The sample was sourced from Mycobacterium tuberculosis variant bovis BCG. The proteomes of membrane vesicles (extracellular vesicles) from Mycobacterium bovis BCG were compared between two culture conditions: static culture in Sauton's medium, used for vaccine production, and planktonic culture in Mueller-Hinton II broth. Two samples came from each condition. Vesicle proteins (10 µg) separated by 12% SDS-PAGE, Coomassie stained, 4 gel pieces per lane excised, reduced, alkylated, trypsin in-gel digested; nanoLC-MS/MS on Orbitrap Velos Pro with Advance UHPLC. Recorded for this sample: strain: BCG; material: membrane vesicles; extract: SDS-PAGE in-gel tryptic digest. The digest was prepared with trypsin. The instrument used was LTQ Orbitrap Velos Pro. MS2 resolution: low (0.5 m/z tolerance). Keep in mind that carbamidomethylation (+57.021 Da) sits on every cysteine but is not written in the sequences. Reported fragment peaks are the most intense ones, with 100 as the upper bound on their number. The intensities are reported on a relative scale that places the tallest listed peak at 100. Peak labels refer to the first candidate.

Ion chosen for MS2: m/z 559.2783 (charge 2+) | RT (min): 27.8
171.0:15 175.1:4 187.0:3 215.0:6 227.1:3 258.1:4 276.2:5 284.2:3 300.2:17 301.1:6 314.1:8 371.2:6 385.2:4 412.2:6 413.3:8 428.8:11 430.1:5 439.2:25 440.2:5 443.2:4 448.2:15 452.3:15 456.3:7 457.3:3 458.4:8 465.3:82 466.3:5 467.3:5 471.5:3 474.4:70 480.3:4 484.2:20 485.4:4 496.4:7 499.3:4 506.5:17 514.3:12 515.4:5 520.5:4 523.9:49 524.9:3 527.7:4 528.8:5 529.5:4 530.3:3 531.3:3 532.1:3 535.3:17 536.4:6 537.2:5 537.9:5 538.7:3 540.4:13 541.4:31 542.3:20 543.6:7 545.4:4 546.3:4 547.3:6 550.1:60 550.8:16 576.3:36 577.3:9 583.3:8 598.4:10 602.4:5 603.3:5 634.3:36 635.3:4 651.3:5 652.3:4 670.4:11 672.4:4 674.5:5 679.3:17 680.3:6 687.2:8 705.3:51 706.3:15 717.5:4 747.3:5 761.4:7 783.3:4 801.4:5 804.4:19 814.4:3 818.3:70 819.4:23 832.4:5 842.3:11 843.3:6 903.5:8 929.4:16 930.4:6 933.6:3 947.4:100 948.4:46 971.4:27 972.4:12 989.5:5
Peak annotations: 276.2 = y2 | 439.2 = y3 | 576.3 = y4 | 705.3 = y5 | 818.3 = y6 | 947.4 = y7 | 474.4 = y7(2+) | 523.9 = y8(2+) | 171.0 = b2 | 300.2 = b3 | 413.3 = b4 | 542.3 = b5 | 679.3 = b6 | 842.3 = b7 | 971.4 = b8 | 801.4 = y6-NH3 | 929.4 = y7-H2O | 385.2 = a4 | 514.3 = a5 | 651.3 = a6 | 814.4 = a7 | 550.1 = prec-H2O(2+) | 440.2 = y3+i | 577.3 = y4+i | 680.3 = b6+i | 706.3 = y5+i | 819.4 = y6+i | 843.3 = b7+i | 948.4 = y7+i | 972.4 = b8+i
Candidate sequences: {"AVELEHYEK": 0.99}
Modified residues: none | Chemical formula: C50H76N12O17 | Theoretical neutral mass: 1116.5451 Da | Share of listed intensity explained: 56% | Observed mass: 1116.542 Da